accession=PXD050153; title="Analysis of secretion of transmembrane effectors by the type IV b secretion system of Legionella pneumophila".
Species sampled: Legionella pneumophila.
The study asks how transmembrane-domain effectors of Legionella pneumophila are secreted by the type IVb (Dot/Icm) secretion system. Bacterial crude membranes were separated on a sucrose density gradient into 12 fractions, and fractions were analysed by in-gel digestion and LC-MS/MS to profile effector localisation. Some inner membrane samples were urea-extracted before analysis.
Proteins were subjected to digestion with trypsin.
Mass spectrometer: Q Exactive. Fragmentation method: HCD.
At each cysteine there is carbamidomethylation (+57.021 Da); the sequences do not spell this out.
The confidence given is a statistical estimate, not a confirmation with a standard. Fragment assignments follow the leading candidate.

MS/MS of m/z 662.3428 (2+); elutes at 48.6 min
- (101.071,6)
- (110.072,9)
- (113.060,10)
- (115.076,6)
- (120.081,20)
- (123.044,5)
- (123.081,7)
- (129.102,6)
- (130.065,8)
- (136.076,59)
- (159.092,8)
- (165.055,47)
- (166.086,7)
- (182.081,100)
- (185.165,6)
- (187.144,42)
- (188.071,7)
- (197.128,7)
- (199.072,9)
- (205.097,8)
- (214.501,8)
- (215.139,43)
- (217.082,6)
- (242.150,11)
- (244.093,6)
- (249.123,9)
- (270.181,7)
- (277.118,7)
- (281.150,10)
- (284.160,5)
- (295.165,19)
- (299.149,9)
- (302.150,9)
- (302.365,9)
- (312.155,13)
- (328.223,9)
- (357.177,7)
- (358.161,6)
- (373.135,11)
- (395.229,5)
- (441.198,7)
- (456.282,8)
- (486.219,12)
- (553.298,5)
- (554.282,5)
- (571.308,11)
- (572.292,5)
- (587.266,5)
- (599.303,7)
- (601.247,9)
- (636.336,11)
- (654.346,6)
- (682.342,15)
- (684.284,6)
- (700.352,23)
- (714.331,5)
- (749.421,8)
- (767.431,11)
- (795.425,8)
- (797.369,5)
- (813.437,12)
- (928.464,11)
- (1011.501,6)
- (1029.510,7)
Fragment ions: 182.081 y1, 295.165 y2, 215.139 b2, 328.223 b3, 456.282 b4, 571.308 b5, 700.352 b6, 813.437 b7, 928.464 b8, 1029.510 b9, 197.128 b2-H2O, 553.298 b5-H2O, 554.282 b5-NH3, 682.342 b6-H2O, 795.425 b7-H2O, 1011.501 b9-H2O, 187.144 a2, 199.072 int. DT-H2O, 217.082 int. DT, 242.150 int. IQ, 244.093 int. QD, 357.177 int. IQD, 358.161 int. DEI, 373.135 int. QDE, 486.219 int. IQDE, 101.071 Imm-Q, 136.076 Imm-Y
Best hit: TLIQDEIDTLY (fairly confident, 90%)
Chemical formula: C59H94N12O22 | Theoretical neutral mass: 1322.6606 Da | Precursor mass error: +7.9 ppm | Cleavages seen: 9 of 10 | Observed mass: 1322.671 Da | Specificity: one end was not made by the enzyme | Stretches of unproven order: T1-L2